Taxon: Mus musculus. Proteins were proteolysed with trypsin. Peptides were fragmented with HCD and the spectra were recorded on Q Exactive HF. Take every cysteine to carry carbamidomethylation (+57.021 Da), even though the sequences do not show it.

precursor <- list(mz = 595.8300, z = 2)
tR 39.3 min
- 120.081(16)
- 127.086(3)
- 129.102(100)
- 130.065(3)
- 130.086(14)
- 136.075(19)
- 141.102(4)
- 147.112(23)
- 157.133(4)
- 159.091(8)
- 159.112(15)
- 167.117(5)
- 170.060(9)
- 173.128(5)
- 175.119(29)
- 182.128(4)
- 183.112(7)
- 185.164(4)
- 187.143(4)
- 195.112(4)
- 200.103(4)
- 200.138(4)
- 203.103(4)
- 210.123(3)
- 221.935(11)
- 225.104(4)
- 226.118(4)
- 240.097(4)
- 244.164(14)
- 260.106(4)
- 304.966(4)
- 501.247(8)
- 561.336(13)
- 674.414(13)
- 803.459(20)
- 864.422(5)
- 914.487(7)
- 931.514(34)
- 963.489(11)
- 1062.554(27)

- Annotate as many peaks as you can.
  175.119  y1
561.336  y5
674.414  y6
803.459  y7
931.514  y8
1062.554  y9
914.487  y8-NH3

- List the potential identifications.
  KMQEISSLVR (0.99)

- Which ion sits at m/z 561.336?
  m/z 561.336 is assigned as y5, that is, the last 5 residues (SSLVR), charge 1+.

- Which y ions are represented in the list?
  y1, y5, y6, y7, y8 and y9.

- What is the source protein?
  Serine-protein kinase ATM (Atm, Q62388), residues 93 to 102.

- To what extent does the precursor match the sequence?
  The deviation from the calculated m/z of 595.8317 is -2.9 ppm.